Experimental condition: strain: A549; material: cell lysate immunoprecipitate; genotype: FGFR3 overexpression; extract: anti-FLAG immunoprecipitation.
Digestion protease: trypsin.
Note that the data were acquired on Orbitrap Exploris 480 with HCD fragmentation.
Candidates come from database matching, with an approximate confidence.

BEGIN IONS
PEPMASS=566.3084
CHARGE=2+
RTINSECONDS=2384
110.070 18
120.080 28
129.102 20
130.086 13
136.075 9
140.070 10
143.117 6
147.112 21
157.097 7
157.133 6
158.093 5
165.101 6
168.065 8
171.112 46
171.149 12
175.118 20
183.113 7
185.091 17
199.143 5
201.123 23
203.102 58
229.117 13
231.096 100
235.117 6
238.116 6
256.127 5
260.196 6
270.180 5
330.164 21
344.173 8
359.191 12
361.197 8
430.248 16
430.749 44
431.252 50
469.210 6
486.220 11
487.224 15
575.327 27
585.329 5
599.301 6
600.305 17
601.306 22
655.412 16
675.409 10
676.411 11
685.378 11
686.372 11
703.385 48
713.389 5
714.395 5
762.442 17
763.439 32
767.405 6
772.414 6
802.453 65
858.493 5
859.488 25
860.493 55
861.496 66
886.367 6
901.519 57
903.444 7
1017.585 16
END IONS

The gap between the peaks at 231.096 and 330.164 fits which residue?
It works out to 99.068, which fits valine (V) (residue mass 99.068).

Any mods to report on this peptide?
Negative.

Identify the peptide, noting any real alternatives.
TEVVQTLWR (high)

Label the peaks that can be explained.
y1-NH3 158.09, y1 175.12, a2 203.10, b2 231.10, b3 330.16, y2-NH3 344.17, y2 361.20, y4 575.33, y5-H2O 685.38, y5 703.39, y6 802.45, y7 901.52

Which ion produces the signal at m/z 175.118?
It is y1 at m/z 175.118: the last residue (R), charge 1+.